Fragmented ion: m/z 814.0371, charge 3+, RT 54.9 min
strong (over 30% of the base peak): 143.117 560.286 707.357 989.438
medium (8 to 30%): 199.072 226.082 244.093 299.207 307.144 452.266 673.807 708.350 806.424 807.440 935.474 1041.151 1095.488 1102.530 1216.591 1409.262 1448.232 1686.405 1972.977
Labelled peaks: 307.144 [y2], 560.286 [y5], 707.357 [y6], 806.424 [y7], 935.474 [y8], 1095.488 [y9], 299.207 [b2], 989.438 [b8], 1102.530 [b9], 226.082 [int NE-H2O], 244.093 [int NE]
Peptide candidates:
  IK(+57.02)GTQC(+57.02)EDINEC(+57.02)EVFPGVC(+57.02)K - unlikely, 25%
  (+57.02)-IKGTQC(+57.02)EDINEC(+57.02)EVFPGVC(+57.02)K - unlikely, 15%
These differ only in where the modification sits.

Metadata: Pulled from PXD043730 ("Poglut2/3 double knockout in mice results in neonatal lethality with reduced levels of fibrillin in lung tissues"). The biological source of the sample is Mus musculus. The peptides come from proteins digested with trypsin. Recorded with HCD fragmentation (instrument: Q Exactive).